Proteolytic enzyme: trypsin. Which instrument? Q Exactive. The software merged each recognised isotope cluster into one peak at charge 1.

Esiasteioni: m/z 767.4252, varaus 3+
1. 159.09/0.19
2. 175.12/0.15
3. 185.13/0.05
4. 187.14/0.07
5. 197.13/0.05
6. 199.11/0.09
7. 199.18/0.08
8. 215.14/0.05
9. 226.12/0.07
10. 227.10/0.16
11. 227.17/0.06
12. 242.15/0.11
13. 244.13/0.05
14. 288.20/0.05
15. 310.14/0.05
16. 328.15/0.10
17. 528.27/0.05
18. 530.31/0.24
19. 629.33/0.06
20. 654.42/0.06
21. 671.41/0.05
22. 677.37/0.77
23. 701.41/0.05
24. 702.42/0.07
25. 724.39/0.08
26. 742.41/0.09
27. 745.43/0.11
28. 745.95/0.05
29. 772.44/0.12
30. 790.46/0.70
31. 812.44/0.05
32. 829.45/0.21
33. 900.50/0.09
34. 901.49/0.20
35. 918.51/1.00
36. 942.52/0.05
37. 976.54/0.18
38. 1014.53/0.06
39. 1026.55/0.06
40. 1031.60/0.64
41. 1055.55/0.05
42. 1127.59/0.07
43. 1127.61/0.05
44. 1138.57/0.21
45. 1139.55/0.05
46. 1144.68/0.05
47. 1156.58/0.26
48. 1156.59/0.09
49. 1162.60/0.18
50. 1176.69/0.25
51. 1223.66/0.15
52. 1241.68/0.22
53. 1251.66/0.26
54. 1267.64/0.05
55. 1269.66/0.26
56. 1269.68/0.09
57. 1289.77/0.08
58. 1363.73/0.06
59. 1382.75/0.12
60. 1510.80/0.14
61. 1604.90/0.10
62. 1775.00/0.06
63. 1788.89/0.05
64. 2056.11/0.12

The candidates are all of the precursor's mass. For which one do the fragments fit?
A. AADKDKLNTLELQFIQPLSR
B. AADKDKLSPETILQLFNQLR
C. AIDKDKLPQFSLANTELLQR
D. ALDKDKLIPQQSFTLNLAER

B
Matched b and y ions per candidate: 3 for A, 18 for B, 2 for C and 2 for D.

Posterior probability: 0.99
Matched peaks: 175.12 (y1), 288.20 (y2), 530.31 (y4), 677.37 (y5), 790.46 (y6), 918.51 (y7), 1031.60 (y8), 1144.68 (y9), 629.33 (b6), 742.41 (b7), 829.45 (b8), 1055.55 (b10), 528.27 (b10++), 1156.58 (b11), 1269.66 (b12), 1382.75 (b13), 1510.80 (b14), 812.44 (b15++), 901.49 (y7-NH3), 724.39 (b7-H2O), 1138.57 (b11-H2O), 1139.55 (b11-NH3), 1251.66 (b12-H2O), 1241.68 (a12), 187.14 (int(TI-CO)), 197.13 (int(TI-H2O)), 199.11 (int(PE-CO)), 199.18 (int(IL-CO)), 215.14 (int(TI)), 227.10 (int(PE)), 227.17 (int(IL)), 242.15 (int(LQ)), 244.13 (int(DK)), 310.14 (int(PET-H2O)), 328.15 (int(PET))